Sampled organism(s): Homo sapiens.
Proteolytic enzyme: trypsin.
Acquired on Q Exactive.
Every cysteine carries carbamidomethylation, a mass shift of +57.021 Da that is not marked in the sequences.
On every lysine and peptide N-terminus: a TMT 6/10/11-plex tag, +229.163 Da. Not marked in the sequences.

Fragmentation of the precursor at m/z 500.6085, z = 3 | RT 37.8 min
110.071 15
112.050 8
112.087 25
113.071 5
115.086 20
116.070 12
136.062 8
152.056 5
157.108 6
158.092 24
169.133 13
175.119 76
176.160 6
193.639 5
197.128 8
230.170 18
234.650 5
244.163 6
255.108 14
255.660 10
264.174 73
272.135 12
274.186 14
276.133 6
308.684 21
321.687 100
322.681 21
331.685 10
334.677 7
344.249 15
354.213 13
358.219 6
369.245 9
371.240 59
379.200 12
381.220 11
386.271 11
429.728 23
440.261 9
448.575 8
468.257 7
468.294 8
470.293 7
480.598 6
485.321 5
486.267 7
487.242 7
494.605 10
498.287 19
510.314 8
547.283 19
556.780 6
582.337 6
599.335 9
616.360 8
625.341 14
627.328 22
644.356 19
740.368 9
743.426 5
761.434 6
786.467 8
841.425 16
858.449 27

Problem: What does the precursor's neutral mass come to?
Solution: That works out to 1498.804 Da: (m/z − 1.00728) × 3.

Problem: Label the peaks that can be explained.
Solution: {"y1 +R": 175.119, "y2 +V": 274.186, "y3 +P": 371.240, "y4(2+) +R": 264.174, "y5(2+) +D": 321.687, "y6(2+) +N[Deamidated]": 379.200, "b1 +R": 386.271, "b1(2+)": 193.639, "b3 +EE": 644.356, "b3(2+)": 322.681, "b4 +V": 743.426, "b5 +N[Deamidated]": 858.449, "b5(2+)": 429.728, "b6(2+) +D": 487.242, "y1-18": 157.108, "y1-17": 158.092, "y3-17": 354.213, "y4-17": 510.314, "y4-17(2+)": 255.660, "y5-17": 625.341, "y6-17": 740.368, "b2-17": 498.287, "b3-17": 627.328, "b5-17": 841.425, "b7-17(2+)": 556.780, "a3": 616.360, "p-18(3+)": 494.605, "internal PV-28": 169.133, "internal PV": 197.128, "internal DR": 272.135, "internal DRPV": 468.257, "immonium R-17": 112.087, "tag ion": 230.170}

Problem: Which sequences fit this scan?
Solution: REEVN[Deamidated]DRPVR - firm

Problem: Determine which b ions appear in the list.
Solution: b1, b3, b4, b5 and b6.

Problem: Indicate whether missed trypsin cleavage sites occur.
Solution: 1 (after R1).